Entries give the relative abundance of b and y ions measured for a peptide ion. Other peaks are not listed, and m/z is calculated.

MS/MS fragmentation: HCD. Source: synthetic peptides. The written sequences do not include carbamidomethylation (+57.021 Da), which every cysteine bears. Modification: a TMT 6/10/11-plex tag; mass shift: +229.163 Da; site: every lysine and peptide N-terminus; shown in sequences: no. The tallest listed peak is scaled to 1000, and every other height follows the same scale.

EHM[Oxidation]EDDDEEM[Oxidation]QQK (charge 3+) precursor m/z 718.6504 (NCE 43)
248.6395: 280 "b2^2", 322.1572: 180 "b3^2", 359.2128: 680 "b1",
376.2757: 820 "y1", 386.6785: 80 "b4^2", 444.1920: 120 "b5^2",
496.2717: 1000 "b2", 501.7054: 120 "b6^2", 504.3343: 440 "y2",
559.2189: 200 "b7^2", 623.7402: 30 "b8^2", 632.3929: 210 "y3",
643.3071: 60 "b3", 772.3497: 20 "b4", 779.4283: 20 "y4",
887.3766: 30 "b5", 1002.4036: 30 "b6", 1117.4305: 50 "b7",
1246.4731: 20 "b8"

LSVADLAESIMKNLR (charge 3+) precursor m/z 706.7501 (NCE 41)
175.1190: 1000 "y1", 288.2030: 65 "y2", 343.2543: 304 "b1",
402.2459: 33 "y3", 430.2863: 163 "b2", 502.3178: 54 "y6^2",
529.3547: 98 "b3", 545.8339: 109 "y7^2", 600.3918: 87 "b4",
610.3552: 22 "y8^2", 702.4157: 185 "y10^2", 715.4188: 446 "b5",
759.5038: 33 "y4", 759.9292: 22 "y11^2", 795.4478: 43 "y12^2",
828.5028: 120 "b6", 844.9820: 33 "y13^2", 888.4980: 54 "y14^2",
890.5443: 54 "y5", 899.5400: 76 "b7", 1003.6284: 33 "y6",
1028.5825: 54 "b8", 1090.6604: 54 "y7", 1219.7030: 43 "y8"

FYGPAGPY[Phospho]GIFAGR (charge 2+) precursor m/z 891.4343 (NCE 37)
175.1190: 300 "y1", 232.1404: 180 "y2", 303.1775: 190 "y3",
377.2386: 1000 "b1", 450.2459: 200 "y4", 480.7206: 30 "y8^2",
509.2313: 50 "y9^2", 540.3019: 510 "b2", 563.3300: 50 "y5",
593.2762: 40 "y11^2", 597.3234: 460 "b3", 620.3515: 70 "y6",
621.7870: 10 "y12^2", 694.3762: 50 "b4", 765.4133: 330 "b5",
822.4348: 390 "b6", 919.4875: 20 "b7", 960.4339: 150 "y8",
1017.4554: 350 "y9", 1088.4924: 110 "y10", 1185.5453: 180 "y11",
1219.5387: 110 "b9", 1242.5667: 180 "y12", 1332.6227: 40 "b10",
1405.6300: 170 "y13", 1479.6912: 30 "b11"

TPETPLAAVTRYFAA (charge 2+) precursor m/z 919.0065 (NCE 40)
331.2179: 1000 "b1", 557.3132: 290 "b3", 627.3250: 60 "y5",
658.3609: 310 "b4", 683.8983: 70 "b11^2", 728.3726: 60 "y6",
827.4410: 80 "y7", 868.4977: 120 "b6", 874.4827: 40 "b14^2",
898.4781: 150 "y8", 939.5349: 150 "b7", 969.5153: 170 "y9",
1010.5720: 160 "b8", 1179.6521: 370 "y11", 1280.6997: 200 "y12",
1506.7952: 480 "y14"

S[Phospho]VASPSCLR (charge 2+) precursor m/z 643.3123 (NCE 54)
175.1190: 1000 "y1", 288.2030: 170 "y2", 397.1686: 150 "b1",
448.2337: 70 "y3", 535.2657: 30 "y4", 567.2741: 40 "b3",
632.3185: 110 "y5", 654.3062: 20 "b4", 719.3505: 40 "y6",
790.3876: 40 "y7", 889.4560: 30 "y8"

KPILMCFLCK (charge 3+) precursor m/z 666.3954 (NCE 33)
268.6568: 60 "y2^2", 294.2177: 390 "b1^2", 325.1989: 50 "y3^2",
342.7441: 30 "b2^2", 376.2757: 480 "y1", 398.7331: 30 "y4^2",
399.2861: 390 "b3^2", 455.8281: 940 "b4^2", 478.7484: 80 "y5^2",
521.3484: 720 "b5^2", 536.3064: 1000 "y2", 544.2686: 20 "y6^2",
587.4281: 160 "b1", 601.3637: 930 "b6^2", 649.3904: 640 "y3",
674.8979: 780 "b7^2", 705.8791: 90 "y9^2", 731.4399: 430 "b8^2",
796.4589: 330 "y4", 811.4553: 70 "b9^2", 910.6490: 90 "b4",
956.4895: 270 "y5", 1041.6895: 70 "b5", 1087.5300: 130 "y6",
1200.6140: 70 "y7", 1410.7509: 80 "y9"

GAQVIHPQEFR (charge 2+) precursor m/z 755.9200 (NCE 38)
175.1190: 290 "y1", 287.1917: 210 "b1", 322.1874: 570 "y2",
358.2288: 200 "b2", 418.2530: 140 "b6^2", 451.2299: 50 "y3",
486.2874: 720 "b3", 530.8087: 120 "b8^2", 579.2885: 40 "y4",
585.3558: 1000 "b4", 595.3300: 180 "b9^2", 668.8642: 40 "b10^2",
676.3413: 710 "y5", 698.4398: 940 "b5", 813.4002: 320 "y6",
835.4988: 500 "b6", 926.4843: 270 "y7", 1025.5527: 130 "y8",
1153.6113: 100 "y9", 1189.6527: 60 "b9", 1224.6484: 80 "y10"

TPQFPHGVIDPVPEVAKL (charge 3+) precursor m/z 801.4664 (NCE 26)
331.2179: 30 "b1", 443.2840: 170 "y6^2", 469.2583: 70 "b6^2",
489.3598: 20 "y2", 497.7690: 150 "b7^2", 541.3445: 40 "y8^2",
547.3032: 330 "b8^2", 556.3292: 10 "b3", 560.3969: 40 "y3",
603.8453: 270 "b9^2", 659.4653: 40 "y4", 661.3588: 1000 "b10^2",
703.3976: 70 "b4", 709.8851: 100 "b11^2", 759.4193: 560 "b12^2",
788.5079: 20 "y5", 801.9745: 280 "y13^2", 850.5009: 20 "y14^2",
872.4670: 20 "b14^2", 885.5607: 490 "y6", 922.0012: 10 "b15^2",
937.5093: 30 "b6", 984.6291: 20 "y7", 1036.5907: 20 "y17^2",
1081.6819: 300 "y8", 1196.7089: 100 "y9", 1309.7928: 50 "y10",
1321.7102: 40 "b10", 1465.8827: 10 "y12", 1517.8314: 20 "b12"

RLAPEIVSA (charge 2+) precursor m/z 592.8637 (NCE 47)
177.0870: 250 "y2", 334.2263: 150 "b4^2", 386.2713: 150 "b1",
398.7476: 1000 "b5^2", 455.2896: 70 "b6^2", 499.3554: 40 "b2",
504.8238: 10 "b7^2", 570.3925: 80 "b3", 667.4453: 30 "b4",
796.4879: 640 "b5", 909.5719: 50 "b6"

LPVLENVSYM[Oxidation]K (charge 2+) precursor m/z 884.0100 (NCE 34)
343.2543: 1000 "b1", 376.2757: 160 "y1", 440.3070: 40 "b2",
523.3112: 50 "y2", 539.3754: 120 "b3", 652.4595: 90 "b4",
686.3745: 40 "y3", 712.8865: 50 "y10^2", 773.4065: 110 "y4",
781.5021: 90 "b5", 872.4749: 30 "y5", 895.5450: 70 "b6",
986.5178: 40 "y6", 994.6135: 50 "b7", 1081.6455: 30 "b8",
1115.5604: 30 "y7", 1228.6445: 20 "y8", 1244.7089: 10 "b9",
1327.7129: 10 "y9", 1424.7656: 80 "y10"

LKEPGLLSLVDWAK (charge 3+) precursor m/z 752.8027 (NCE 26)
376.2757: 212 "y1", 415.2810: 182 "b3^2", 447.3128: 333 "y2",
548.8602: 151 "b6^2", 605.4022: 394 "b7^2", 633.3922: 455 "y3",
648.9182: 333 "b8^2", 705.4603: 727 "b9^2", 714.4266: 30 "y11^2",
748.4191: 606 "y4", 754.9944: 939 "b10^2", 812.5079: 1000 "b11^2",
829.5547: 30 "b3", 847.4875: 333 "y5", 905.5476: 273 "b12^2",
941.0662: 242 "b13^2", 960.5716: 91 "y6", 1047.6036: 151 "y7",
1160.6876: 61 "y8", 1427.8459: 61 "y11"

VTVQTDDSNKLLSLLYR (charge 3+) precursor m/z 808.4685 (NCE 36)
175.1190: 480 "y1", 329.2386: 480 "b1", 338.1823: 90 "y2",
430.2863: 270 "b2", 451.2664: 80 "y3", 529.3547: 240 "b3",
564.3504: 60 "y4", 617.9079: 70 "y8^2", 651.3824: 160 "y5",
657.4133: 210 "b4", 674.9293: 60 "y9^2", 718.4454: 1000 "y10^2",
758.4610: 70 "b5", 764.4665: 150 "y6", 773.9275: 230 "b10^2",
775.9588: 560 "y11^2", 830.4695: 200 "b11^2", 833.4723: 60 "y12^2",
873.4879: 330 "b6", 877.5505: 130 "y7", 883.9962: 110 "y13^2",
887.0115: 170 "b12^2", 930.5276: 250 "b13^2", 948.0254: 140 "y14^2",
987.0696: 180 "b14^2", 988.5148: 420 "b7", 997.5596: 150 "y15^2",
1043.6117: 150 "b15^2", 1048.0835: 490 "y16^2", 1125.1433: 220 "b16^2",
1189.5898: 30 "b9", 1234.8085: 20 "y8", 1348.8514: 20 "y9",
1435.8834: 40 "y10", 1550.9104: 20 "y11", 1665.9373: 20 "y12",
1766.9850: 30 "y13", 1895.0436: 20 "y14"

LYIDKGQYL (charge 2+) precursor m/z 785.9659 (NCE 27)
295.1652: 30 "y2", 343.2543: 610 "b1", 506.3176: 250 "b2",
546.3469: 270 "b5^2", 574.8576: 80 "b6^2", 619.4017: 180 "b3",
638.8869: 820 "b7^2", 720.4186: 1000 "b8^2", 734.4286: 790 "b4",
837.5032: 720 "y5", 952.5301: 110 "y6", 1065.6141: 100 "y7",
1228.6775: 220 "y8"